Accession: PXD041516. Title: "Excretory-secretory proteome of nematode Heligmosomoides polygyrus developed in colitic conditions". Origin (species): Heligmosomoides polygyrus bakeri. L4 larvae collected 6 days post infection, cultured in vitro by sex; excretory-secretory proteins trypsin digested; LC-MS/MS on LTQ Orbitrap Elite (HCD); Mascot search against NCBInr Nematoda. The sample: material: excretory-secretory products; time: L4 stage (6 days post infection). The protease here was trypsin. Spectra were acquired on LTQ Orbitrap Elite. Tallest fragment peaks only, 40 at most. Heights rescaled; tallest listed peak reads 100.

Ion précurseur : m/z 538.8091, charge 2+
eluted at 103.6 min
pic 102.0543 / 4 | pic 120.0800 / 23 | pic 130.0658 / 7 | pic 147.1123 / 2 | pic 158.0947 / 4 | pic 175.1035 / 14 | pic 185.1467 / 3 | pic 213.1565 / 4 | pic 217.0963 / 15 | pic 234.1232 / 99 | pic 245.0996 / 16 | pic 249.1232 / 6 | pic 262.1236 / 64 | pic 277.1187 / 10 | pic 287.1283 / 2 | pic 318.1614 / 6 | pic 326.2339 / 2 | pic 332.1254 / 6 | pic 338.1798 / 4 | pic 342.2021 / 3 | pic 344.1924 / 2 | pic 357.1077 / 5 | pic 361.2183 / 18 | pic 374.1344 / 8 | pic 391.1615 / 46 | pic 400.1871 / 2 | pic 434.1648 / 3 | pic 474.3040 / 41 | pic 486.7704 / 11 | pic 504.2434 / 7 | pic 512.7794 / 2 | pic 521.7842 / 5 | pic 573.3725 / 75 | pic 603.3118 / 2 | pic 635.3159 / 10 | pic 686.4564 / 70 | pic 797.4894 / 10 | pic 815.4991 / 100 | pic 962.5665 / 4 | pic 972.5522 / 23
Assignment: NFEIVLVSR (99%)
PTMs: none; Calculated mass: 1075.6026 Da; Precursor mass error: +1.0 ppm; Bonds covered: 6 of 8; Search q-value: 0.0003
Fragment annotation: 102.05 [imm E], 120.08 [imm F], 158.09 [y1-NH3], 234.12 [a2], 249.12 [int. FE-CO], 277.12 [int. FE], 342.20 [int. EIV], 344.19 [y3-NH3], 361.22 [y3], 374.13 [b3-NH3], 391.16 [b3], 474.30 [y4], 504.24 [b4], 573.37 [y5], 603.31 [b5], 686.46 [y6], 797.49 [y7-H2O], 815.50 [y7], 962.57 [y8]